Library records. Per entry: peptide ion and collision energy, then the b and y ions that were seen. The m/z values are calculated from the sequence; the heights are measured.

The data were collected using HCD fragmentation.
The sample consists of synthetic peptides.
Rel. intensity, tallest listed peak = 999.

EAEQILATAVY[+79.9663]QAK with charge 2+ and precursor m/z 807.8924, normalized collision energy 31
147.113	190	y1
201.087	70	b2
346.208	60	y3
458.188	200	b4
571.272	230	b5
589.238	250	y4
684.356	50	b6
688.307	210	y5
759.344	330	y6
860.391	609	y7
931.428	679	y8
1044.513	999	y9
1157.597	200	y10

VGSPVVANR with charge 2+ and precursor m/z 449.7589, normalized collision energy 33
157.097	360	b2
175.119	90	y1
244.129	90	b3
289.162	40	y2
328.198	529	y6 2+
341.182	30	b4
360.199	300	y3
371.714	40	y7 2+
440.250	20	b5
459.267	999	y4
558.336	480	y5
655.389	559	y6
742.421	110	y7
799.442	350	y8

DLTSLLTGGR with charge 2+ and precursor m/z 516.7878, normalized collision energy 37
175.119	100	y1
229.118	519	b2
232.140	30	y2
289.162	210	y3
330.166	100	b3
390.210	639	y4
417.198	30	b4
459.274	20	y9 2+
503.294	999	y5
530.282	10	b5
616.378	519	y6
703.410	799	y7
804.457	879	y8

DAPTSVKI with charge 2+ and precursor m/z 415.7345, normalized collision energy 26
132.102	60	y1
187.071	110	b2
260.197	60	y2
322.703	999	y6 2+
358.221	20	y7 2+
359.265	10	y3
446.297	70	y4
547.345	130	y5
644.398	320	y6

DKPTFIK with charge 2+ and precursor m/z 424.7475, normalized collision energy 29
147.113	120	y1
244.129	80	b2
260.197	50	y2
303.186	70	y5 2+
367.234	100	y6 2+
407.265	70	y3
508.313	60	y4
589.298	30	b5
605.366	999	y5
702.382	10	b6

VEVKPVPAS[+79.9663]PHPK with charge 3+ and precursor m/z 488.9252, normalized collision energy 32
147.113	300	y1
229.118	999	b2
239.642	80	y4 2+
244.166	929	y2
326.705	40	b6 2+
328.187	120	b3
375.231	70	b7 2+
381.224	80	y3
407.186	589	y7 2+
478.277	500	y4
505.247	110	y9 2+
553.334	290	b5
569.294	150	y10 2+
618.829	50	y11 2+
645.276	110	y5
652.403	500	b6
683.350	70	y12 2+
813.365	899	y7
1009.487	569	y9

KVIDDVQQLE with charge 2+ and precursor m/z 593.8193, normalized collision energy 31
148.060	539	y1
228.171	50	b2
261.145	519	y2
335.692	70	b6 2+
341.255	200	b3
389.203	70	y3
399.721	270	b7 2+
456.282	110	b4
463.751	120	b8 2+
517.262	20	y4
571.309	390	b5
670.377	789	b6
798.436	729	b7
926.494	999	b8
1039.578	120	b9

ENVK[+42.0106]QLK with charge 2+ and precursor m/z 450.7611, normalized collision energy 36
147.113	739	y1
244.093	230	b2
260.197	410	y2
279.684	20	y4 2+
329.218	60	y5 2+
343.161	20	b3
388.255	300	y3
558.361	999	y4
657.429	330	y5
771.472	60	y6

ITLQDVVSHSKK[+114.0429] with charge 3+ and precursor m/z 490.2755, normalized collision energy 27
215.139	250	b2
261.156	100	y1
350.690	30	y5 2+
400.225	30	y6 2+
449.759	50	y7 2+
476.283	60	y3
507.272	150	y8 2+
571.309	310	b5
613.342	70	y4
627.844	999	y10 2+
678.367	999	y11 2+
700.374	160	y5
799.442	120	y6
898.510	40	y7
1013.537	140	y8

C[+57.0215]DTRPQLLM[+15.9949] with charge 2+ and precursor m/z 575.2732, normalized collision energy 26
166.053	929	y1
276.065	80	b2
279.137	490	y2
379.666	100	b6 2+
392.221	60	y3
436.208	430	b7 2+
492.750	200	b8 2+
533.214	130	b4
617.333	140	y5
758.325	260	b6
871.409	729	b7
874.482	150	y7
984.493	999	b8

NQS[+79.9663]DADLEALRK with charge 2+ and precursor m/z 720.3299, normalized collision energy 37
147.113	100	y1
243.109	320	b2
303.214	210	y2
365.235	70	y6 2+
416.298	180	y3
422.748	30	y7 2+
458.267	100	y8 2+
487.335	689	y4
525.134	40	b4
616.378	689	y5
729.462	999	y6
844.489	679	y7
915.526	649	y8
1030.553	789	y9
1197.551	60	y10